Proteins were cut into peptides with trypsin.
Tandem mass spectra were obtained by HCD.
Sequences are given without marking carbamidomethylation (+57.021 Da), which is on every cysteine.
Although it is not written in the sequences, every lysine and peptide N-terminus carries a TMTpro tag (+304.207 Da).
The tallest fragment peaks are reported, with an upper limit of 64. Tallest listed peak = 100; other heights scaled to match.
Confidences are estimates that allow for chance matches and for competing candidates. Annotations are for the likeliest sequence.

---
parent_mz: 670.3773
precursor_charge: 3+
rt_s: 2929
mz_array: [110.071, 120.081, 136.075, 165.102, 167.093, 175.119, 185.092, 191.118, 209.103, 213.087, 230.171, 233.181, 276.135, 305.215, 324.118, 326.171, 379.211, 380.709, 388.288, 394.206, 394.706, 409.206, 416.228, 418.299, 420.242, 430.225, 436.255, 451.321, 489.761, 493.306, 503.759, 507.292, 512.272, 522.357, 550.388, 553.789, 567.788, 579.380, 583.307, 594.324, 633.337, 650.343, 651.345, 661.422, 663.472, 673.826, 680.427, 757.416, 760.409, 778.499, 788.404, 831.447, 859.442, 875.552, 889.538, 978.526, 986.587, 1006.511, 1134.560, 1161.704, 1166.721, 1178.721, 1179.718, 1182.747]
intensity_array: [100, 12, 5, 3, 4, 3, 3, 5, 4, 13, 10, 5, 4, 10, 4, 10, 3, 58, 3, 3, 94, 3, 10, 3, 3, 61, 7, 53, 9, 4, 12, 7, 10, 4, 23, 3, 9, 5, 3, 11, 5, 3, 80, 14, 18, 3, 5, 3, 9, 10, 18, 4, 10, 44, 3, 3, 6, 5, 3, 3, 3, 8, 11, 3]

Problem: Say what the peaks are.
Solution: 451.321 [y1 +K]; 550.388 [y2 +V]; 663.472 [y3 +L]; 778.499 [y4 +D]; 875.552 [y5 +P]; 436.255 [b1 +M]; 507.292 [b2 +A]; 594.324 [b3 +S]; 651.345 [b4 +G]; 788.404 [b5 +H]; 394.706 [b5++]; 859.442 [b6 +A]; 430.225 [b6++]; 1006.511 [b7 +F]; 503.759 [b7++]; 1134.560 [b8 +Q]; 567.788 [b8++]; 673.826 [b10++ +PD]; 986.587 [y6-NH3]; 493.306 [y6-H2O++]; 633.337 [b4-H2O]; 760.409 [a5]; 831.447 [a6]; 185.092 [internal PD-CO]; 209.103 [internal HA]; 213.087 [internal PD]; 276.135 [internal FQ]; 326.171 [internal PDL]; 110.071 [immonium H]; 120.081 [immonium F]; 305.215 [cleaved tag]

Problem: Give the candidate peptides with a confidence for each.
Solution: MASGHAFQPDLVK
How sure: 99%